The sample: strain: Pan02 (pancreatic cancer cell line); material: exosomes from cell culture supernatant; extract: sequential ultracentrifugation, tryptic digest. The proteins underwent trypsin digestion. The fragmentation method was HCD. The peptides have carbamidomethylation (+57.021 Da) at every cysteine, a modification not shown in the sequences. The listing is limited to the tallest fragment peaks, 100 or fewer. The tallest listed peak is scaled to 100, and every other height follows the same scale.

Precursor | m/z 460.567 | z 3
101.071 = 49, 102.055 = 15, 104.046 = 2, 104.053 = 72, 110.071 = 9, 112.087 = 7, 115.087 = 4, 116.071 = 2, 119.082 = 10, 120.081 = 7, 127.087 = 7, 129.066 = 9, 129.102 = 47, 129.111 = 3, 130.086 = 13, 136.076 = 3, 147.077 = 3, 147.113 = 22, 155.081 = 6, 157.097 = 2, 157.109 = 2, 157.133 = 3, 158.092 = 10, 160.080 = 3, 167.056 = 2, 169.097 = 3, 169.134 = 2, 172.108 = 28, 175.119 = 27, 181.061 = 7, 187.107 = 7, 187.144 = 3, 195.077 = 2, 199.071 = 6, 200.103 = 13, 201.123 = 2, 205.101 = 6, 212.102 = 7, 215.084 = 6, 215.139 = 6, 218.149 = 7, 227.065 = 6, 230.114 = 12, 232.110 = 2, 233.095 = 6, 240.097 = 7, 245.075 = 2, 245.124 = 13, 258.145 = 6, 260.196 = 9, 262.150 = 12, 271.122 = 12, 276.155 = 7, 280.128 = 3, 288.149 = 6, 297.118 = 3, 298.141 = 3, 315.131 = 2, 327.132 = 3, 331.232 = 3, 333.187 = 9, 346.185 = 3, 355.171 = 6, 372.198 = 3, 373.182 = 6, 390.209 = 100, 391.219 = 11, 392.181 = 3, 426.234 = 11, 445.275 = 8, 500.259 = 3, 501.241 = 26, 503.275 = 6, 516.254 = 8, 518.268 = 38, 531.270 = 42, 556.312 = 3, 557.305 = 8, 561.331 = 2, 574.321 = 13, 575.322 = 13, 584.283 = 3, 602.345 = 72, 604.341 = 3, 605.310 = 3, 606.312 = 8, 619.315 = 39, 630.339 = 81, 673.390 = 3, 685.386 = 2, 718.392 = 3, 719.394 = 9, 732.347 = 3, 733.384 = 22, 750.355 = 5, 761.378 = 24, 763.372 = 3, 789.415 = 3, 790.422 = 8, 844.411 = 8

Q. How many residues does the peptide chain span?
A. The peptide is 13 residues long.

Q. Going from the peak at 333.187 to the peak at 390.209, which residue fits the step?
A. For a gap of 57.022, the match is glycine (G), with residue mass 57.021.

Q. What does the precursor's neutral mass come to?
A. The neutral mass is 1378.679 Da, from (m/z − 1.00728) × 3.

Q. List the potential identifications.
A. MRVSGVMTQGASR
Confidence in the match: 0.99

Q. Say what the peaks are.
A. 175.119 (y1), 262.150 (y2), 333.187 (y3), 390.209 (y4), 518.268 (y5), 619.315 (y6), 750.355 (y7), 288.149 (b2), 531.270 (b5), 630.339 (b6), 761.378 (b7), 157.109 (y1-H2O), 158.092 (y1-NH3), 245.124 (y2-NH3), 372.198 (y4-H2O), 373.182 (y4-NH3), 500.259 (y5-H2O), 501.241 (y5-NH3), 732.347 (y7-H2O), 271.122 (b2-NH3), 844.411 (b8-H2O), 503.275 (a5), 602.345 (a6), 733.384 (a7), 129.066 (int(GA)), 129.102 (int(GV-CO)), 157.097 (int(GV)), 169.097 (int(VS-H2O)), 187.107 (int(VS)), 205.101 (int(MT-CO)), 212.102 (int(TQ-H2O)), 215.084 (int(MT-H2O)), 230.114 (int(TQ)), 233.095 (int(MT)), 101.071 (imm. Q), 104.053 (imm. M), 112.087 (imm. R-NH3)

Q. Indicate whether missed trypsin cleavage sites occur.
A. The count is 1, after R2.

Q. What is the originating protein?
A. Lactadherin (Mfge8, P21956, Mus musculus), residues 214 to 226 (shared; other genes: 1).

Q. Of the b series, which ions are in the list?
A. b2, b5, b6 and b7.

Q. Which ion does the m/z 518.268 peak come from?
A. The ion at m/z 518.268 is y5, corresponding to the last 5 residues (QGASR), charge 1+.